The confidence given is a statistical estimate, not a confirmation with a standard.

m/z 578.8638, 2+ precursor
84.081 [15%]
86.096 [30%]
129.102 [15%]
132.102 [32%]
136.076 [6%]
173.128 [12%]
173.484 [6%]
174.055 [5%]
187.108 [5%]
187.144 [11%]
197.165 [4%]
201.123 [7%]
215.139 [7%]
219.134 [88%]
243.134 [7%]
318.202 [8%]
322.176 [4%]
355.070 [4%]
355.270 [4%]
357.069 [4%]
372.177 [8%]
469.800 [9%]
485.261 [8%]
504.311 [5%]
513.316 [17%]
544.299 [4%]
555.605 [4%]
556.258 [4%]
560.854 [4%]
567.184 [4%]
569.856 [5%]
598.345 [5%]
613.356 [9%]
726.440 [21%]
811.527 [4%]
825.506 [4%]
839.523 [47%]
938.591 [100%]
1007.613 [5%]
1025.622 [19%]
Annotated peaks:
132.102  y1
219.134  y2
318.202  y3
355.270  b3
613.356  b5
726.440  b6
839.523  b7
938.591  b8
469.800  b8^2
1025.622  b9
513.316  b9^2
201.123  y2-18
1007.613  b9-18
504.311  b9-18^2
811.527  a7
569.856  parent-18^2
187.108  internal-VS
215.139  internal-LE-28
243.134  internal-LE
372.177  internal-LEE
485.261  internal-LLEE
84.081  immonium K-17
86.096  immonium L/I
Hits:
- KLLEELLVSL: confident
Mods: none
Monoisotopic mass: 1155.7115 Da
Error: +1.4 ppm
Backbone bonds with an ion: 6 of 9
Protein's organism: Homo sapiens
Measured neutral mass: 1155.713 Da

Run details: Species: Homo sapiens. Sample details: run type: fraction series; strain: SK-N-MC expressing HLA-A*02:01; material: cells; health: Ewing sarcoma; treatment: interferon gamma; dose: 100 IU/mL; time: 24 h; extract: HLA class I peptides (bb7.2 immunoprecipitation); fraction: 1. Measurement was carried out with no protease digestion. These are HCD spectra acquired on Orbitrap Fusion.